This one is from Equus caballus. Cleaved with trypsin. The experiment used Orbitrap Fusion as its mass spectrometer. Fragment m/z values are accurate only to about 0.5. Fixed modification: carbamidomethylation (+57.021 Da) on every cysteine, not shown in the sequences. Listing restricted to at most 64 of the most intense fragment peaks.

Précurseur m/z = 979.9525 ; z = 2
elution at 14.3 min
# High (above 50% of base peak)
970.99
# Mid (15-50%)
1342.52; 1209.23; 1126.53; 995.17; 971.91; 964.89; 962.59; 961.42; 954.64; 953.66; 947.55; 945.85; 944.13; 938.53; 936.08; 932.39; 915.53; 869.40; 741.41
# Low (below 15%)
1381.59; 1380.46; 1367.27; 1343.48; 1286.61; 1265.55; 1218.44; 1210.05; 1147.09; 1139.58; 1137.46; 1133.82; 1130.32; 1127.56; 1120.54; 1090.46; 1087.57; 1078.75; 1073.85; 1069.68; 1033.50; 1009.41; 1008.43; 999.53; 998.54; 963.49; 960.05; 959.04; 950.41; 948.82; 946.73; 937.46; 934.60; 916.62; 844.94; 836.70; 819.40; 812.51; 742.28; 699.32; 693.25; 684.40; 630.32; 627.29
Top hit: QAASCVSEGAEGAGGPQAGVR (high, 99%)
Elemental formula: C77H127N27O31S | Calculated monoisotopic mass: 1957.8912 Da | From protein: KN motif and ankyrin repeat domain-containing protein 2 (KANK2, A0A3Q2L1H9) | Protein positions: 424-444 | Protein's organism: Equus caballus | Observed mass: 1957.890 Da
Fragment assignments:
970.99,parent-H2O 2+
961.42,b10
962.59,b10 isotope
741.41,y8
1126.53,y13
869.40,y10
1342.52,y15
1343.48,y15 isotope
1127.56,y13 isotope
684.40,y7
1090.46,b11
1130.32,b12-NH3
627.29,y6
998.54,y11
742.28,y8 isotope
1218.44,b13
812.51,y9
844.94,y18 2+